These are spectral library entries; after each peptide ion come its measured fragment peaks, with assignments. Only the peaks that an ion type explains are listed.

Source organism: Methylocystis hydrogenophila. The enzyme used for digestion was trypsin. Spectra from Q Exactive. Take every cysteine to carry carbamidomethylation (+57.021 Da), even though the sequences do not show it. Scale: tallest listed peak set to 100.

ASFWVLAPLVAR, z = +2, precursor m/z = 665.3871
- [120.0810,45] imm. F
- [159.0916,39] imm. W
- [175.1189,9] y1
- [258.1608,9] int. WV-CO
- [286.1548,8] int. WV
- [288.1341,23] b3-H2O
- [334.1546,16] int. FW
- [421.1867,6] int. SFW
- [433.2219,3] int. FWV
- [464.2290,13] a4
- [492.2238,14] b4
- [538.3342,4] y5-NH3
- [555.3611,41] y5
- [563.2990,3] a5
- [573.2797,3] b5-H2O
- [591.2920,7] b5
- [626.3980,49] y6
- [739.4820,100] y7
- [838.5505,59] y8
- [1024.6292,20] y9
Assignment confidence: confident

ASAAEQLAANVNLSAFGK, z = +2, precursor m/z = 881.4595
- [129.1023,9] y1-H2O
- [159.0763,9] b2
- [201.0868,15] int. AE
- [204.1340,22] y2
- [212.1031,41] b3-H2O
- [230.1137,25] b3
- [258.1085,16] int. EQ
- [272.1238,13] int. AAE
- [301.1513,23] b4
- [329.1457,15] int. AEQ
- [351.2028,25] y3
- [359.1566,8] int. SAAE
- [400.1816,9] int. AAEQ
- [412.1821,15] b5-H2O
- [422.2408,18] y4
- [430.1942,17] b5
- [509.2717,34] y5
- [540.2386,13] b6-H2O
- [558.2508,16] b6
- [622.3574,13] y6
- [653.3250,19] b7-H2O
- [671.3397,20] b7
- [724.3653,9] b8-H2O
- [736.3978,31] y7
- [835.4706,18] y8
- [949.5099,36] y9
- [1020.5477,61] y10
- [1091.5842,100] y11
- [1204.6708,41] y12
- [1315.6892,12] y13-NH3
- [1332.7222,20] y13
- [1461.7675,14] y14
Assignment confidence: confident

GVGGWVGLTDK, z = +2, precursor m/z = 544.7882
- [86.0971,57] imm. L/I
- [129.1024,100] a2
- [147.1127,8] y1
- [157.0971,26] b2
- [159.0915,12] imm. W
- [214.1184,4] b3
- [262.1395,6] y2
- [301.1292,10] int. GGW
- [363.1873,12] y3
- [400.1977,3] int. VGGW
- [429.2263,5] y8-H2O^2+
- [457.2206,6] b5
- [476.2711,3] y4
- [533.2930,28] y5
- [535.7858,6] prec-H2O^2+
- [632.3615,23] y6
- [818.4391,7] y7
- [875.4633,6] y8
- [932.4830,45] y9
Assignment confidence: confident

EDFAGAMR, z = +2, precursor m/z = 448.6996
- [84.0451,7] imm. E-H2O
- [102.0554,11] a1
- [104.0532,4] imm. M
- [120.0810,100] imm. F
- [129.0665,5] int. AG
- [175.1191,17] y1
- [191.1175,7] int. FA-CO
- [217.0817,8] a2
- [219.1127,5] int. FA
- [227.0663,14] b2-H2O
- [245.0764,17] b2
- [289.1328,4] y2-NH3
- [306.1584,8] y2
- [374.1343,14] b3-H2O
- [377.1969,8] y3
- [434.2183,74] y4
- [505.2530,48] y5
- [652.3212,21] y6
- [767.3479,4] y7
Assignment confidence: confident